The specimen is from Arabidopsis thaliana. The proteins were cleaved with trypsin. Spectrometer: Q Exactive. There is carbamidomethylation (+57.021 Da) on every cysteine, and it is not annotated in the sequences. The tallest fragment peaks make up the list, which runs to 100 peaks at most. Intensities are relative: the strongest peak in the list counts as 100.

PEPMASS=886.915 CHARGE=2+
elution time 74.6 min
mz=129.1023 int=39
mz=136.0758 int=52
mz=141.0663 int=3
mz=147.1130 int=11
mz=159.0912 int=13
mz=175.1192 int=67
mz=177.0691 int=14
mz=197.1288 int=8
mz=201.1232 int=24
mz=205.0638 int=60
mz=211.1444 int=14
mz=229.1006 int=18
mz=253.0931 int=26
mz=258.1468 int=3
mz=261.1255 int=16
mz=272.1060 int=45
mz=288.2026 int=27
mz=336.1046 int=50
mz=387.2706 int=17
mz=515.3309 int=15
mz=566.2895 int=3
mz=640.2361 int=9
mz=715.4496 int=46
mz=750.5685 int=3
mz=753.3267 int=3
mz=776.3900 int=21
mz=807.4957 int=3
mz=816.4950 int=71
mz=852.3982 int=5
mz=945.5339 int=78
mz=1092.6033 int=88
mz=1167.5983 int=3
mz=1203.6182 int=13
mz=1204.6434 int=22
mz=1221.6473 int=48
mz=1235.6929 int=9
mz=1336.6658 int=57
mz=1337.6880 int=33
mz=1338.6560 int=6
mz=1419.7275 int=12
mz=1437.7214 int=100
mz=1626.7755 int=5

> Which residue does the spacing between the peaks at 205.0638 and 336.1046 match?
With a residue mass of 131.0405, methionine (M) matches the gap of 131.0408.

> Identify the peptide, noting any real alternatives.
M[Oxidation]GMTDEFETSLQVLR
Estimated confidence: 0.95
Runners-up: none

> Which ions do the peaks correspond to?
175.1192 = y1 | 288.2026 = y2 | 387.2706 = y3 | 515.3309 = y4 | 715.4496 = y6 | 816.4950 = y7 | 945.5339 = y8 | 1092.6033 = y9 | 1221.6473 = y10 | 1336.6658 = y11 | 1437.7214 = y12 | 205.0638 = b2 | 336.1046 = b3 | 1419.7275 = y12-H2O | 141.0663 = b2-CH4SO | 272.1060 = b3-CH4SO | 177.0691 = a2 | 201.1232 = internal SL